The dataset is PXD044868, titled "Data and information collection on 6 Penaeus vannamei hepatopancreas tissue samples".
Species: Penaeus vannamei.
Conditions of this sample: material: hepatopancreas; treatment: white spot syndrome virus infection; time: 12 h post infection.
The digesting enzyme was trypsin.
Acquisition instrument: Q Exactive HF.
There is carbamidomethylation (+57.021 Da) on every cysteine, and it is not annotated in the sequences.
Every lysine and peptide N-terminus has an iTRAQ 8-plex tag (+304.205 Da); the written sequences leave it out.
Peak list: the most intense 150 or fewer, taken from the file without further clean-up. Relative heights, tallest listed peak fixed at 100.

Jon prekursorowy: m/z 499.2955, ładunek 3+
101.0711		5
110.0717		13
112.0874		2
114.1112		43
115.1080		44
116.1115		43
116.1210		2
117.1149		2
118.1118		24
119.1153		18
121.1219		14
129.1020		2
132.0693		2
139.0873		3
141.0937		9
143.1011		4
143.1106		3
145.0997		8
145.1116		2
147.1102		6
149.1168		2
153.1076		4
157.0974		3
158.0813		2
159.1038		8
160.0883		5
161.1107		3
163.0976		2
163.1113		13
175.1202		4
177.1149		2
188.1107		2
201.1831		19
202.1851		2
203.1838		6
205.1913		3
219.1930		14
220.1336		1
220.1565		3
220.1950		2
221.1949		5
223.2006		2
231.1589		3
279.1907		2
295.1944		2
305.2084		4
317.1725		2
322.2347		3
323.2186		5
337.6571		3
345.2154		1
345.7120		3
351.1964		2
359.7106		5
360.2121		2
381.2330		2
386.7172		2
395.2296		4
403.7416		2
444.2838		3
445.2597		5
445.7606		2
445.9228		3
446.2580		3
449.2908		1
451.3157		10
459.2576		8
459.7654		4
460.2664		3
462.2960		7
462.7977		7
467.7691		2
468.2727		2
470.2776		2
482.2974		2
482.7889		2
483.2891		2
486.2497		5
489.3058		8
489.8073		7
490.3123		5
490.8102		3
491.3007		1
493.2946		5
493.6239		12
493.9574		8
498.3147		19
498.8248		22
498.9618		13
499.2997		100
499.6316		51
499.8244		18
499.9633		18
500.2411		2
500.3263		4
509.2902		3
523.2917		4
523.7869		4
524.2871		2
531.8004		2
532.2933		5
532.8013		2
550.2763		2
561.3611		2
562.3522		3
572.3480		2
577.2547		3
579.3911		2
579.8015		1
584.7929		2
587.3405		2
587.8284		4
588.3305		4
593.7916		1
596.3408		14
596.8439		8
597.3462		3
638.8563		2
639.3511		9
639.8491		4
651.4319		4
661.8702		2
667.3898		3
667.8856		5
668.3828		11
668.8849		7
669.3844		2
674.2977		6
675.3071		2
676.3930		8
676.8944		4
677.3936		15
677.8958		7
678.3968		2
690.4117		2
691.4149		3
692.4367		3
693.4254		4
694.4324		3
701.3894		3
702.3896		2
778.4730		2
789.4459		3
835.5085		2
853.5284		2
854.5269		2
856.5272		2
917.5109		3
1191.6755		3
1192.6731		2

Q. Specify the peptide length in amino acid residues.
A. Residues: 7.

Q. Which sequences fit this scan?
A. RQEAQQK
Posterior probability: 99%

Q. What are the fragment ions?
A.
499.2997	precursor+++
499.6316	precursor+++ iso1
115.1080	reporter ion
114.1112	reporter ion
116.1115	reporter ion
118.1118	reporter ion
499.9633	precursor+++ iso2
119.1153	reporter ion
121.1219	reporter ion
493.6239	precursor-NH3+++
451.3157	y1
459.2576	b5++
493.9574	precursor-NH3+++ iso1
493.2946	precursor-H2O+++
359.7106	b3++
445.2597	y5-H2O++
101.0711	Q immonium
395.2296	b4++
523.2917	b6++
345.7120	y3-NH3++
701.3894	b3-NH3
562.3522	y2-NH3
231.1589	b1++
917.5109	b5
789.4459	b4
509.2902	y6-H2O++
360.2121	b3++ iso1
690.4117	a3
381.2330	y4-NH3++
778.4730	y4
112.0874	R-NH3 immonium
572.3480	b2-NH3
445.7606	y5-H2O++ iso1
351.1964	b3-NH3++
386.7172	b4-NH3++
702.3896	b3-NH3 iso1
116.1210	reporter ion
117.1149	reporter ion
295.1944	b2++

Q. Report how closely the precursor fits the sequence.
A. Referenced to the computed m/z of 499.2982, the error is -5.4 ppm.